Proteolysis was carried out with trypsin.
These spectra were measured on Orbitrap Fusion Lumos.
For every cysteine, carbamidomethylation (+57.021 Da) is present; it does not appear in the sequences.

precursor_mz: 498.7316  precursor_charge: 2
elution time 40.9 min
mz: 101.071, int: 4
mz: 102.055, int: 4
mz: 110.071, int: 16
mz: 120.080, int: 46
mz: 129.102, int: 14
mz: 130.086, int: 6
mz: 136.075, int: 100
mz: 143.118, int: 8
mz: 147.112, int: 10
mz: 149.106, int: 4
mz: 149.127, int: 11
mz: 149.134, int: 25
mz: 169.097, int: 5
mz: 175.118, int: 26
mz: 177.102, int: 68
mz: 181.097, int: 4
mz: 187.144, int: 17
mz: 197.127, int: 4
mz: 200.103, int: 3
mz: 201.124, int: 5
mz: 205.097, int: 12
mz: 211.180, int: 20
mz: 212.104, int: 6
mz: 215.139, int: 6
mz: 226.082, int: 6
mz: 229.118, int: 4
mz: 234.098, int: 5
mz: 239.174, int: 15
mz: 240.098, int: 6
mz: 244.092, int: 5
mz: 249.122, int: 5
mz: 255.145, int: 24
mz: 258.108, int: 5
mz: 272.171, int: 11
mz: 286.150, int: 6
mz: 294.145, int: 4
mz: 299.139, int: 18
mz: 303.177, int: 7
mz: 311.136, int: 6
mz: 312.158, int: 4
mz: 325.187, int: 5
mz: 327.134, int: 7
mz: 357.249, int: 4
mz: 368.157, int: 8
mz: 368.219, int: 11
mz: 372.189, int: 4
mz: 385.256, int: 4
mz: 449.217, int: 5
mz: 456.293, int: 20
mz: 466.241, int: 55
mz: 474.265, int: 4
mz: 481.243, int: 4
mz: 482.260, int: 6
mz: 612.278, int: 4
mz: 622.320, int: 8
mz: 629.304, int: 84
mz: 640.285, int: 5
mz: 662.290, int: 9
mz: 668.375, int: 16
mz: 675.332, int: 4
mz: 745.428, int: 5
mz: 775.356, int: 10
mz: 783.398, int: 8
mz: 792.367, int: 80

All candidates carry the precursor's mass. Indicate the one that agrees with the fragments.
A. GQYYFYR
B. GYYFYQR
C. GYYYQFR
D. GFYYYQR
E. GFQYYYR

D, peptide GFYYYQR.

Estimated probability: 0.99
Explained peaks:
mz,ion
101.071,imm Q
120.080,imm F
136.075,imm Y
175.118,y1
177.102,a2
205.097,b2
286.150,y2-NH3
299.139,YY-CO internal
303.177,y2
327.134,YY internal
368.157,b3
449.217,y3-NH3
466.241,y3
612.278,y4-NH3
629.304,y4
792.367,y5